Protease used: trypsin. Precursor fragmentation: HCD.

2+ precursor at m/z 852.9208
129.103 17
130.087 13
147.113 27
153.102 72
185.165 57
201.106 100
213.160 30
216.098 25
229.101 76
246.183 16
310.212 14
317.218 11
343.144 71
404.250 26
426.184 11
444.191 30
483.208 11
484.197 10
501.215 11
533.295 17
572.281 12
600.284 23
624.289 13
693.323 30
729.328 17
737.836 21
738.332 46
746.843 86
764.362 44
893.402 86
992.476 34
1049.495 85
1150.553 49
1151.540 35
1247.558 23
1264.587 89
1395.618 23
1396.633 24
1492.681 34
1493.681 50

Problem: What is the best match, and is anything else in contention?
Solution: VLPMNTGVEAC[+57.0215]ESAVK
Confidence: confident

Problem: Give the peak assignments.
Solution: 129.103 [y1-H2O+], 130.087 [y1-NH3+], 147.113 [y1+], 185.165 [a2+], 201.106 [internal PM-CO], 213.160 [b2+], 216.098 [internal NT], 229.101 [internal PM], 246.183 [y2+], 310.212 [b3+], 317.218 [y3+], 343.144 [internal PMN], 404.250 [y4+], 444.191 [internal PMNT], 501.215 [internal PMNTG], 533.295 [y5+], 600.284 [internal PMNTGV], 624.289 [y12-NH3++], 693.323 [y6+], 737.836 [y14-H2O++], 738.332 [y14-NH3++], 746.843 [y14++], 764.362 [y7+], 893.402 [y8+], 992.476 [y9+], 1049.495 [y10+], 1150.553 [y11+], 1247.558 [y12-NH3+], 1264.587 [y12+], 1395.618 [y13+], 1396.633 [y13+ isotope], 1492.681 [y14+], 1493.681 [y14+ isotope]

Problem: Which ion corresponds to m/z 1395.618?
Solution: For m/z 1395.618, the assignment is y13+: the last 13 residues (MNTGVEACESAVK), charge 1+.